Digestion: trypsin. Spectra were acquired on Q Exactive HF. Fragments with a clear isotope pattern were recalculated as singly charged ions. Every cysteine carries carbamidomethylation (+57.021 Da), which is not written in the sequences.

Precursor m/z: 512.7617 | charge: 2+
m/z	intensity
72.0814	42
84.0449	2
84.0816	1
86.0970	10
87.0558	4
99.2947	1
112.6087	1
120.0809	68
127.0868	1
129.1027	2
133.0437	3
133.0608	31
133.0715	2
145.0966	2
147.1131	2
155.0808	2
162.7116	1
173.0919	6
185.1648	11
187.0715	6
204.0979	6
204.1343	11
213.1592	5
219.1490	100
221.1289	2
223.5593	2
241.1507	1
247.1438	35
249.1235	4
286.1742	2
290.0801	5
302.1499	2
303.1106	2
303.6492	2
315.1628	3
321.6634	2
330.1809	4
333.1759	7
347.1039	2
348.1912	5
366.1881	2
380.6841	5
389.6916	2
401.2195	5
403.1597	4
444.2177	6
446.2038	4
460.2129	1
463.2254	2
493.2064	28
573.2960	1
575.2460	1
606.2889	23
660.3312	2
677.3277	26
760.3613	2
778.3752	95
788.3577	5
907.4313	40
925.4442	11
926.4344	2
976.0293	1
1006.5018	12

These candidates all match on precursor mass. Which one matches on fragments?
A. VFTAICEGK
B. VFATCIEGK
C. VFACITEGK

Candidate A: VFTAICEGK. How many b and y ions match? 13 for A, 10 for B and 8 for C.

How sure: very strong, 99%
Peaks accounted for:
219.15,a2
778.38,y7
120.08,imm. F
72.08,imm. V
907.43,y8-H2O
247.14,b2
493.21,y4
677.33,y6
606.29,y5
925.44,y8
204.13,y2
86.10,imm. L/I
333.18,y3
187.07,EG internal
173.09,TA internal
348.19,b3
380.68,y7-H2O++
290.08,CE internal
401.22,b4-H2O
330.18,b3-H2O
446.20,TAIC internal
249.12,FT internal
315.16,y3-H2O
133.04,imm. C(cam)
145.10,TA-CO internal
286.17,TAI internal
129.10,y1-H2O
389.69,y7++
760.36,y7-H2O
147.11,y1
221.13,FT-CO internal
463.23,y8++
347.10,CEG internal
303.65,y5++
155.08,TA-H2O internal
84.04,imm. E-H2O
84.08,imm. K-NH3